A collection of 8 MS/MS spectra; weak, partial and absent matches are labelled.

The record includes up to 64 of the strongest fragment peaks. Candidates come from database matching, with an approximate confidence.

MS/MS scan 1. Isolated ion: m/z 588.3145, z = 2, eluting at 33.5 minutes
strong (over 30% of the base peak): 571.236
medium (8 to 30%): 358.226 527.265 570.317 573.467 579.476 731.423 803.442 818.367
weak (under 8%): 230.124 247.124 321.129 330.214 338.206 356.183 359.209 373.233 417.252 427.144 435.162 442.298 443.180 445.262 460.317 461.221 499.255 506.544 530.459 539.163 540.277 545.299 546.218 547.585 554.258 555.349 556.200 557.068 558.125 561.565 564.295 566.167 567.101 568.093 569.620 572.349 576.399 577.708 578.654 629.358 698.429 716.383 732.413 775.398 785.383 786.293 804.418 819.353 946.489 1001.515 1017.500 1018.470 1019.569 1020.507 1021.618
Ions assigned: {"y3-NH3": 356.183, "b1": 358.226, "y3": 373.233, "a2": 417.252, "b2": 445.262, "b4": 629.358, "b5": 716.383, "b6-H2O": 785.383, "b6": 803.442, "b8": 1001.515}
Match: [TMT6plex]-QSPSSSPTR
P(correct): 90%
Precursor mass error: -0.0 ppm; Observed mass: 1174.614 Da; Order not shown by the fragments: P3-S4, P7-T8

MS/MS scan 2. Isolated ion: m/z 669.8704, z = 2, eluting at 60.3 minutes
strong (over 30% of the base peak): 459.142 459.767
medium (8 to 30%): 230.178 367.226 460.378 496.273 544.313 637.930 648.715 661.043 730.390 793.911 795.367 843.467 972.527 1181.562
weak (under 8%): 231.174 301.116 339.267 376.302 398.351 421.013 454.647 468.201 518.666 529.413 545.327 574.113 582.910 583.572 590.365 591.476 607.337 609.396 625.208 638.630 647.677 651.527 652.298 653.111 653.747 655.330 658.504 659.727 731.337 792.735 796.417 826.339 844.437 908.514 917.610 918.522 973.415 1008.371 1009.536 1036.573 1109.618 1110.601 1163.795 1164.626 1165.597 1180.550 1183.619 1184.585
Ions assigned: {"b1": 367.226, "b2": 496.273, "y4": 544.313, "y6": 730.390, "y7": 843.467, "b6": 908.514, "y8": 972.527, "b7": 1036.573, "b8": 1164.626}
Match: [TMT6plex]-HEIGELQQR
P(correct): 99%
Precursor mass error: +0.6 ppm; Observed mass: 1337.726 Da; Order not shown by the fragments: G4-E5

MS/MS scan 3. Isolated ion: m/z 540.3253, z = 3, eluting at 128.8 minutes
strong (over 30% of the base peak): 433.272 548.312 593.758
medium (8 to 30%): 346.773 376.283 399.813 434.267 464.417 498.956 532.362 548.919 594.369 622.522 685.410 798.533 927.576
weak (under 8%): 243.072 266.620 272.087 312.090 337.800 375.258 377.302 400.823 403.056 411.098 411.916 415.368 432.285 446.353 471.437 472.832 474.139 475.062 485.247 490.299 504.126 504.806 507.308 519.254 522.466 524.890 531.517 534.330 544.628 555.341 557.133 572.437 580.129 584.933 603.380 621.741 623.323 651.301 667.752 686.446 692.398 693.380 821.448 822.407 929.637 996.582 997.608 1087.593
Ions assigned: {"y1": 376.283, "y3": 532.362, "prec-H2O³⁺": 534.330, "b3-NH3": 555.341, "y4": 692.398, "b5": 798.533, "y5": 821.448, "b6": 927.576, "b7": 1087.593}
Match: [TMT6plex]-QITLLEC[Carbamidomethyl]VGK[TMT6plex]
P(correct): 90%
Precursor mass error: +0.7 ppm; Observed mass: 1617.954 Da; Order not shown by the fragments: Q1-L5, V8-G9

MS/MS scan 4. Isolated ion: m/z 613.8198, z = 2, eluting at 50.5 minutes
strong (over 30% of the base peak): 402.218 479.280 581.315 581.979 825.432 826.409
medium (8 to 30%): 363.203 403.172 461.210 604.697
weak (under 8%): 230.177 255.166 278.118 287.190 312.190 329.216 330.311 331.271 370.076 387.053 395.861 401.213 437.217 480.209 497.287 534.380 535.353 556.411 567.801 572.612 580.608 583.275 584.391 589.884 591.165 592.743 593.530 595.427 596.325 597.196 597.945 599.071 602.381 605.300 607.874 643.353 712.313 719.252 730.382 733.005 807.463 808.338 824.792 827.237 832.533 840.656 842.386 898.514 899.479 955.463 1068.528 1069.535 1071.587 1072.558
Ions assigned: {"b1": 287.190, "b2": 402.218, "y5": 497.287, "prec-NH3²⁺": 605.300, "b6": 730.382, "y9": 825.432, "b9": 955.463}
Match: [TMT6plex]-GDPGSSPAGPR
P(correct): 90%
Precursor mass error: -0.3 ppm; Observed mass: 1225.625 Da; Order not shown by the fragments: P3-S6, P7-G9, P10-R11

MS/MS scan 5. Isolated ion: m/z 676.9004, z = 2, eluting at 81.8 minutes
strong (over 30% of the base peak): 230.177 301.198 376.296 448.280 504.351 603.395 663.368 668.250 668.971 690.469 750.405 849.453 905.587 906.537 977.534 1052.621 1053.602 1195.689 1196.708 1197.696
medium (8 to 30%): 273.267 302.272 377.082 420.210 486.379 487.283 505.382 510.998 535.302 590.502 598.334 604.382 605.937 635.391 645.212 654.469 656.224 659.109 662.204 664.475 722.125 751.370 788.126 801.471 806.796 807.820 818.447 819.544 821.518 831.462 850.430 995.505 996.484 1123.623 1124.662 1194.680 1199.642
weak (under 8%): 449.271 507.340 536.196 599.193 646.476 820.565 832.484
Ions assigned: {"b1": 301.198, "b2": 448.280, "y2": 504.351, "b3": 535.302, "y3": 603.395, "b4": 663.368, "b5": 750.405, "y5-NH3": 801.471, "b6-H2O": 831.462, "b6": 849.453, "b7": 977.534, "y7": 1052.621}
Match: [TMT6plex]-AFSQSVQK[TMT6plex]
P(correct): 99%
Precursor mass error: -0.2 ppm; Observed mass: 1351.786 Da; Order not shown by the fragments: none

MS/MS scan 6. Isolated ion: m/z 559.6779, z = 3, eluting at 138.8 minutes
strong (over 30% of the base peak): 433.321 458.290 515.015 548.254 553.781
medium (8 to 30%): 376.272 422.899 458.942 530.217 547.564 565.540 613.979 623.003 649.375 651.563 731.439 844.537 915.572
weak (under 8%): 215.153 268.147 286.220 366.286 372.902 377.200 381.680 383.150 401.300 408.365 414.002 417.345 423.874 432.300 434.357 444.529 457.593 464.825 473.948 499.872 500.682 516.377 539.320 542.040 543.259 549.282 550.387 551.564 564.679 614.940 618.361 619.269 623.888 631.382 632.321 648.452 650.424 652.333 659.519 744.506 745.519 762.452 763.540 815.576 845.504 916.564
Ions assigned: {"y1": 376.272, "b4": 618.361, "y4-NH3": 632.321, "y4": 649.375, "b5": 731.439, "y5": 762.452, "b6": 844.537, "b7": 915.572, "b7 13C": 916.564}
Match: [TMT6plex]-TSSIIIALTDGK[TMT6plex]
P(correct): 90%
Precursor mass error: -0.4 ppm; Observed mass: 1676.012 Da; Order not shown by the fragments: T1-I4, T9-G11

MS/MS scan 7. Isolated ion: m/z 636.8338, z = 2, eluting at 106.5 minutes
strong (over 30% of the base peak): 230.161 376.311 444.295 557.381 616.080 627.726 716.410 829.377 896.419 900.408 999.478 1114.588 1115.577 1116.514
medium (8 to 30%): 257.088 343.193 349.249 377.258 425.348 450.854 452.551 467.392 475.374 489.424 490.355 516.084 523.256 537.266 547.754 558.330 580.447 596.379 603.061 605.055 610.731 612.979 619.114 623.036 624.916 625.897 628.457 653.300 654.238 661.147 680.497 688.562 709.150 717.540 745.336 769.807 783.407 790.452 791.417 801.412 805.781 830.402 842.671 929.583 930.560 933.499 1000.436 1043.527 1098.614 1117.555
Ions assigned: {"a1": 349.249, "y4": 444.295, "b2": 537.266, "b4": 829.377, "y7": 896.419, "b5": 900.408, "b6": 999.478}
Match: [TMT6plex]-FC[Carbamidomethyl]YEAVVR
P(correct): 85%
Precursor mass error: -0.4 ppm; Observed mass: 1271.653 Da; Order not shown by the fragments: Y3-E4, V7-R8

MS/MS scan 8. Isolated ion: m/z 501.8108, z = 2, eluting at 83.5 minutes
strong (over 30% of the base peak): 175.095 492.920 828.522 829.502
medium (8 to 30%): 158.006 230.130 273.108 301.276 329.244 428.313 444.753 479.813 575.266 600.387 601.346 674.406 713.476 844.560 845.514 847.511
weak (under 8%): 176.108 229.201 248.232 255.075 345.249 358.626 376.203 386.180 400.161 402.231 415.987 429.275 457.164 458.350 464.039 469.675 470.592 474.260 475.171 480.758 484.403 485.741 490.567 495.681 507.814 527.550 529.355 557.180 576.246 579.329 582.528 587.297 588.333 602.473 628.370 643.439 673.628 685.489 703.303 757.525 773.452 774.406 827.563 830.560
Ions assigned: {"b1": 329.244, "b2": 428.313, "y4": 474.260, "b3": 529.355, "b4": 600.387, "y6": 674.406, "a5": 685.489, "b5": 713.476, "b6": 828.522}
Match: [TMT6plex]-VVTALDR
P(correct): 80%
Observed mass: 1001.607 Da

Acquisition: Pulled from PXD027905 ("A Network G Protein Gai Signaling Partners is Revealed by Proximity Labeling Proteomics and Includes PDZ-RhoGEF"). The analysed material came from Homo sapiens. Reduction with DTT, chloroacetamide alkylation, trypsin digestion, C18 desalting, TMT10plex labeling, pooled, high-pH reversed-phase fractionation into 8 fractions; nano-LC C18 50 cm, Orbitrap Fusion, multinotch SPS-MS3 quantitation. Proteolytic enzyme: trypsin. Note that the data were acquired on Orbitrap Fusion with CID fragmentation.